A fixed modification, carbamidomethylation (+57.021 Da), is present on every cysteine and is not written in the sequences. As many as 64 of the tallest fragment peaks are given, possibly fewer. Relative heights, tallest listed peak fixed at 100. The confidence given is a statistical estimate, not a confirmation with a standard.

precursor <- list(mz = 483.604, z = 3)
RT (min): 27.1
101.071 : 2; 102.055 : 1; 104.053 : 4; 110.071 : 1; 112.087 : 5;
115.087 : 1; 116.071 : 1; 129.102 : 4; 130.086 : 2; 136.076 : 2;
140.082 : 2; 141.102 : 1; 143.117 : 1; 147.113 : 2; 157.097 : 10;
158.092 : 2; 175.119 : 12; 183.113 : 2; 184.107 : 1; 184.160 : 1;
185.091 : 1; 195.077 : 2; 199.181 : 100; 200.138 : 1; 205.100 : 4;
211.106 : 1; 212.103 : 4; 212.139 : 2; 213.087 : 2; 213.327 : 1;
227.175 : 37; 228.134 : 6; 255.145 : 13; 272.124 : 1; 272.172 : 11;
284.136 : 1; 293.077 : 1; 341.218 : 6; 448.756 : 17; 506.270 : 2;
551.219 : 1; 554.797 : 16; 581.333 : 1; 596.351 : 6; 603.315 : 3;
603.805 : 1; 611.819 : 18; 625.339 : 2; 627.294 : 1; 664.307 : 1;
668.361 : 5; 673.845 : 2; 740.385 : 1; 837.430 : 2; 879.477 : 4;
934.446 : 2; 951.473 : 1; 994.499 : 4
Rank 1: LLNPDGSRIPNPR
Assignment confidence: very likely, 85%
Lower-ranked matches: ILNPDGSRIPNPR (long shot, 10%)
Mass alone cannot separate the I and L versions.
Formula: C62H105N21O19; Calculated mass: 1447.7896 Da; Backbone bonds with an ion: 8 of 12; Observed mass: 1447.790 Da
Ion assignments for the leading candidate: 112.087 [R-NH3 immonium], 158.092 [y1-NH3+], 175.119 [y1+], 184.107 [int. NP-CO], 185.091 [int. PD-CO], 199.181 [a2+], 200.138 [int. LN-CO], 212.103 [int. NP], 213.087 [int. PD], 227.175 [b2+], 228.134 [int. LN], 255.145 [y2-NH3+], 272.172 [y2+], 341.218 [b3+], 448.756 [y8++], 506.270 [y9++], 554.797 [y10++], 596.351 [y5+], 611.819 [y11++], 668.361 [y12++], 879.477 [y8-NH3+], 994.499 [y9-NH3+]

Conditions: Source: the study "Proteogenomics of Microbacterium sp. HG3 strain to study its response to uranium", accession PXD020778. Origin (species): Microbacterium sp. The sample: strain: HG3. Digestion was done with trypsin. Mass spectrometer: Q Exactive HF.